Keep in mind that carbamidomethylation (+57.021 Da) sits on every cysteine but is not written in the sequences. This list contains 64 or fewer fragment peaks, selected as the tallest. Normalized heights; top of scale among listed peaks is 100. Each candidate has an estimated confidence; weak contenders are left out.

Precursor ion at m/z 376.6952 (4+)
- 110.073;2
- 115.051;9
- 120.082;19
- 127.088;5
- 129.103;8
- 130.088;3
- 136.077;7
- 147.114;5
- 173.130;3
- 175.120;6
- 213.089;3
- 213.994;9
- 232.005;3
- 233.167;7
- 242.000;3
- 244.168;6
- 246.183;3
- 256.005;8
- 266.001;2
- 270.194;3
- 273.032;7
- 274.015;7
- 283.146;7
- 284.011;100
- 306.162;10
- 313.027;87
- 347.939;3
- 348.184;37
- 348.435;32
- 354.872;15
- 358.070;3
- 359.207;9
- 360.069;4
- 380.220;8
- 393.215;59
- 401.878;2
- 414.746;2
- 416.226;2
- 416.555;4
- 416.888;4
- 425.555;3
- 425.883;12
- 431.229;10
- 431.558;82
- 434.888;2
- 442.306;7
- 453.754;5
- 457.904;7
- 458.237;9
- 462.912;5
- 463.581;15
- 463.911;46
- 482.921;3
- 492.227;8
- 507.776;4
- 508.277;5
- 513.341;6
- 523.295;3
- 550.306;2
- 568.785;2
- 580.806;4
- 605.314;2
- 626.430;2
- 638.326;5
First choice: GGPN[+0.9840]DRFPFRPSR 0.99
Modifications: deamidation on N4 | Elemental formula: C66H98N22O19 | Intensity explained: 45% | Organism: Homo sapiens | Neutral mass: 1502.752 Da
Explained peaks: 115.051 [b2+], 120.082 [imm F], 175.120 [y1+], 348.184 [y11++++], 348.435 [y11++++ iso1], 354.872 [y8+++], 359.207 [y3+], 380.220 [y6++], 393.215 [y9+++], 431.558 [y10+++], 453.754 [y7++], 463.911 [y11+++], 482.921 [y12+++], 523.295 [y8-NH3++], 580.806 [y9-NH3++], 638.326 [y10-NH3++]

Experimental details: The sample derives from Homo sapiens. The protein sample was treated with trypsin for digestion. Fragmentation: HCD.